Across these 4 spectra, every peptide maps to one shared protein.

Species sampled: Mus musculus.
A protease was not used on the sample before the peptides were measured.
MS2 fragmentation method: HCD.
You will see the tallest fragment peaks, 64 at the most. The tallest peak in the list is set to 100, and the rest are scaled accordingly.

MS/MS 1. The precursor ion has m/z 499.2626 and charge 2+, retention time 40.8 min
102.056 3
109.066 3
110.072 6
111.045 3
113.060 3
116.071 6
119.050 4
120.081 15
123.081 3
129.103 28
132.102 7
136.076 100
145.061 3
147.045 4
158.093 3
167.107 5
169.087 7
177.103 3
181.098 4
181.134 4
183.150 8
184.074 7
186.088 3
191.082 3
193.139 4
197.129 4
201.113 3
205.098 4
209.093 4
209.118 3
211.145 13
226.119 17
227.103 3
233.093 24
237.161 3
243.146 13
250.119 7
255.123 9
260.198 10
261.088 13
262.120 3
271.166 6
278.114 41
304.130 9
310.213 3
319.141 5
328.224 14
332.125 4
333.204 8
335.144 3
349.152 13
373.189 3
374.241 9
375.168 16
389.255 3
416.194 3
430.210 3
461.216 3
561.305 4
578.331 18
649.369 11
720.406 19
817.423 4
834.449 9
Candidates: {"YNAAGFNKL": "confident, 99%"}
What each peak is:
m/z 136.076: Imm-Y
m/z 278.114: b2
m/z 720.406: y7
m/z 578.331: y5
m/z 120.081: Imm-F
m/z 261.088: b2-17
m/z 243.146: int NK
m/z 349.152: b3
m/z 649.369: y6
m/z 260.198: y2
m/z 834.449: y8
m/z 374.241: y3
m/z 250.119: a2
m/z 132.102: y1
m/z 319.141: int GFN
m/z 332.125: b3-17
m/z 561.305: y5-17
m/z 817.423: y8-17
m/z 205.098: int GF
m/z 186.088: int NA
m/z 177.103: int GF-28
m/z 262.120: int FN
m/z 158.093: int NA-28

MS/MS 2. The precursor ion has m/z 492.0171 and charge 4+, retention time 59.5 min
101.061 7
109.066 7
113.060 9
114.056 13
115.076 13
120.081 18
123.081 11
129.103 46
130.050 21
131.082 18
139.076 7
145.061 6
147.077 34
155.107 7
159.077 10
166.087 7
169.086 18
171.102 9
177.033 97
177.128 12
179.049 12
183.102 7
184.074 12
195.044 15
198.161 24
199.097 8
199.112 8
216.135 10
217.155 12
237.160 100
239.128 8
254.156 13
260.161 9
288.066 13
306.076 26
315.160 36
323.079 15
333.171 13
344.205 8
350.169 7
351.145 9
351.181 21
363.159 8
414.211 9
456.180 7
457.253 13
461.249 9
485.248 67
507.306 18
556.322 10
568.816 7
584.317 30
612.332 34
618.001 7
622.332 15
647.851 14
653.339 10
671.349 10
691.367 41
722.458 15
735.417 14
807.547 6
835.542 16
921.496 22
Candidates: {"[Acetyl]-AGRSAVSASSKWLDGFRK": "confident, 99%"}
What each peak is:
m/z 485.248: b5
m/z 129.103: y1-18
m/z 691.367: y12^2
m/z 612.332: y10^2
m/z 584.317: b6
m/z 921.496: y7
m/z 507.306: y4
m/z 120.081: Imm-F
m/z 622.332: y5
m/z 647.851: y11^2
m/z 735.417: y6
m/z 254.156: y4^2
m/z 114.056: b1
m/z 457.253: a5
m/z 556.322: a6
m/z 653.339: b7-18
m/z 671.349: b7
m/z 414.211: b4
m/z 461.249: y7^2
m/z 199.097: b4-17^2
m/z 568.816: y9^2
m/z 618.001: y17^3

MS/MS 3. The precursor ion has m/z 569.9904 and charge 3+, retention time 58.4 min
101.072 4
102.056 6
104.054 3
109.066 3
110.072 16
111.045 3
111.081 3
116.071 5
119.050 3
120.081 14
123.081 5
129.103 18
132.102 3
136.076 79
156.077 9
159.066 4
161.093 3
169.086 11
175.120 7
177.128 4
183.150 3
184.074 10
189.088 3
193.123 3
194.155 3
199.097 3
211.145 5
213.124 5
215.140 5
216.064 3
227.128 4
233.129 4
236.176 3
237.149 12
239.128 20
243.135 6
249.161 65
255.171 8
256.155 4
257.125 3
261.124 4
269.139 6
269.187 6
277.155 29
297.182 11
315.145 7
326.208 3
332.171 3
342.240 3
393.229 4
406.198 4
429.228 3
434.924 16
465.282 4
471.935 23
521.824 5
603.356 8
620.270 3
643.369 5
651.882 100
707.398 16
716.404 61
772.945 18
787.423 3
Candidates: {"YLEPYLKEVIRER": "confident, 99%"}
What each peak is:
m/z 651.882: y10^2
m/z 136.076: Imm-Y
m/z 249.161: a2
m/z 716.404: y11^2
m/z 277.155: b2
m/z 772.945: y12^2
m/z 434.924: y10^3
m/z 707.398: y11-18^2
m/z 603.356: y9^2
m/z 175.120: y1
m/z 102.056: Imm-E
m/z 243.135: int LE
m/z 643.369: y10-17^2
m/z 521.824: y8^2
m/z 215.140: int LE-28
m/z 465.282: y7^2
m/z 406.198: b3
m/z 233.129: int PY-28
m/z 261.124: int PY

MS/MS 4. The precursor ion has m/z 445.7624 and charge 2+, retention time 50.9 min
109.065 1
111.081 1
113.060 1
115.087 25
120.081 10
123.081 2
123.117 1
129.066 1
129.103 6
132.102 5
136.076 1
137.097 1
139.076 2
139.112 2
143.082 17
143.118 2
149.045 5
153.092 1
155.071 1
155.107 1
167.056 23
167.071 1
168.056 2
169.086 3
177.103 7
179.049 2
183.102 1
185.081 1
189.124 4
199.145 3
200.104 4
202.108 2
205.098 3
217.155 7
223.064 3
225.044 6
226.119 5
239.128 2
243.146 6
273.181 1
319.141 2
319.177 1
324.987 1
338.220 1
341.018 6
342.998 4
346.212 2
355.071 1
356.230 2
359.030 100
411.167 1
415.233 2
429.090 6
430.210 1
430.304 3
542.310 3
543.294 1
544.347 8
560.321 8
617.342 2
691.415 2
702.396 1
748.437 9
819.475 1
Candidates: {"AAGFNKLGL": "confident, 99%"}
What each peak is:
m/z 115.087: a2
m/z 143.082: b2
m/z 120.081: Imm-F
m/z 748.437: y7
m/z 544.347: y5
m/z 132.102: y1
m/z 189.124: y2
m/z 200.104: b3
m/z 430.304: y4
m/z 691.415: y6
m/z 319.141: int GFN
m/z 356.230: int NKL
m/z 346.212: y6^2
m/z 819.475: y8
m/z 702.396: b7

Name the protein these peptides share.
Cytochrome b-c1 complex subunit 7 (Uqcrb, Q9D855).

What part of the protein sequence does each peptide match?
AGRSAVSASSKWLDGFRK (2-19), YNAAGFNKL (22-30), AAGFNKLGL (24-32), YLEPYLKEVIRER (90-102).

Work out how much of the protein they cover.
The sequence coverage is 42 of 111 residues, equal to 38%.